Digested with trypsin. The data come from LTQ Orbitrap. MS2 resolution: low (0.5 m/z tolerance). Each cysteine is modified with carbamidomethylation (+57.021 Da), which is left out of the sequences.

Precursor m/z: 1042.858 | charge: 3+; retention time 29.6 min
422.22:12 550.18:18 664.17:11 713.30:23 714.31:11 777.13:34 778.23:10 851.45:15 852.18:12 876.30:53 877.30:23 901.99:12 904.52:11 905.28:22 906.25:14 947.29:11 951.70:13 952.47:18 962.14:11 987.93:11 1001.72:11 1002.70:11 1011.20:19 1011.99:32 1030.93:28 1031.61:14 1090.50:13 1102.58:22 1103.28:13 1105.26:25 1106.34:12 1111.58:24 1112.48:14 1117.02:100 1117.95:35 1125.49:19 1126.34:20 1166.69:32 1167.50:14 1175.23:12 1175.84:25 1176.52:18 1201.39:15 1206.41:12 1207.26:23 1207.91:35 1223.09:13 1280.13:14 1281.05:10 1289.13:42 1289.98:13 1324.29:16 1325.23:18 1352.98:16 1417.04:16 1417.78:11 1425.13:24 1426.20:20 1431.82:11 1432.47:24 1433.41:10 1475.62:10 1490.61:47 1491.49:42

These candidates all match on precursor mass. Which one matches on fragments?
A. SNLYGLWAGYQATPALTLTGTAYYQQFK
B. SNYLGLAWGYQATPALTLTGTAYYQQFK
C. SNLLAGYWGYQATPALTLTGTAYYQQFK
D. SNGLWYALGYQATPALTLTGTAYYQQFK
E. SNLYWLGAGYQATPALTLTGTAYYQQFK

E, peptide SNLYWLGAGYQATPALTLTGTAYYQQFK. A count of matched b and y ions gives 16 for A, 16 for B, 15 for C, 15 for D and 19 for E.

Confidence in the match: confident
Assignments:
422.22  y3+
550.18  y4+
664.17  b5+
713.30  y5+
714.31  y5+ iso1
777.13  b6+
778.23  b6+ iso1
851.45  y15++
876.30  y6+
877.30  y6+ iso1
901.99  y16++
904.52  b17++
905.28  b8+
906.25  b8+ iso1
947.29  y7+
1001.72  y18++
1011.99  b19++
1030.93  b20-H2O++
1090.50  b21++
1105.26  y9+
1106.34  y9+ iso1
1111.58  y20++
1117.02  b22-H2O++
1125.49  b10+
1126.34  b22++
1166.69  y22-H2O++
1175.84  y22++
1206.41  y10+
1207.91  b23++
1280.13  b24-H2O++
1289.13  b24++
1325.23  y24++
1352.98  b25++
1417.04  b26++
1490.61  b27++